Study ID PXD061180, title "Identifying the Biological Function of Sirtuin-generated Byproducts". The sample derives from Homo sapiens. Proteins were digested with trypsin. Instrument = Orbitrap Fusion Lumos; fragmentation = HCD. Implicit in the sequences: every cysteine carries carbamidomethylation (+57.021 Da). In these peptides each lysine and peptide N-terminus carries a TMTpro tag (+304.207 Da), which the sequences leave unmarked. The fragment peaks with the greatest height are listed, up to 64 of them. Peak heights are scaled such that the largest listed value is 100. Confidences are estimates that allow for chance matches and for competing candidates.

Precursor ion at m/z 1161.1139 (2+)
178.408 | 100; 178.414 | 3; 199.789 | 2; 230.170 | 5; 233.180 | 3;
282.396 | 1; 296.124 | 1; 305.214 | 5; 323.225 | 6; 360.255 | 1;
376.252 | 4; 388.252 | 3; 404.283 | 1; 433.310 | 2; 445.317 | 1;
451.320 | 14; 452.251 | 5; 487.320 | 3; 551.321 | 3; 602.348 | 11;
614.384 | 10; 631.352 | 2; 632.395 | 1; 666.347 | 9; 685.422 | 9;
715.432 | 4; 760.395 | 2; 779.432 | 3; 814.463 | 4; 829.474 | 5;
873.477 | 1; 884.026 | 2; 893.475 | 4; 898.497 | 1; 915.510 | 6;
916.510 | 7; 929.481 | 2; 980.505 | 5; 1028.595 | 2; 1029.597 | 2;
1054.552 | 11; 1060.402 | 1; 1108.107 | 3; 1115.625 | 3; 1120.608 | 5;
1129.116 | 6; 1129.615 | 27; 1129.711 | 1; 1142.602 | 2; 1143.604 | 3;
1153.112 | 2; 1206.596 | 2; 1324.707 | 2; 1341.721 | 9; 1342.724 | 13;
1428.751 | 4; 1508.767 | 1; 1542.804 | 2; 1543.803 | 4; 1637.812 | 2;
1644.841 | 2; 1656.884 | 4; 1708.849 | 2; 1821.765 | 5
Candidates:
1. M[+15.9949]VDINSPESLTEAYK	near certain, 99%
Monoisotopic mass: 2320.2118 Da
Matched intensity: 42%
Bond coverage: 13 of 14
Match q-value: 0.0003
Observed mass: 2320.213 Da
Residues whose order the peaks leave open: P7-E8
Marked peaks: y1 = 451.320, b10-CH4SO = 1342.724, b3-CH4SO = 602.348, y2 = 614.384, y3 = 685.422, b3 = 666.347, y9 = 1341.721, b6-CH4SO = 916.510, precursor-CH4SO^2 = 1129.116, y5 = 915.510, b6 = 980.505, b5-CH4SO = 829.474, b1 = 452.251, whole tag = 305.214, y10 = 1428.751, y4 = 814.463, b4-CH4SO = 715.432, b5 = 893.475, b2-CH4SO = 487.320, y7 = 1115.625, b4 = 779.432, b2 = 551.321, b8-CH4SO isotope = 1143.604, b8-CH4SO = 1142.602, y6 isotope = 1029.597, y6 = 1028.595, y1-H2O = 433.310, y11 = 1542.804, b8 = 1206.596, y9-NH3 = 1324.707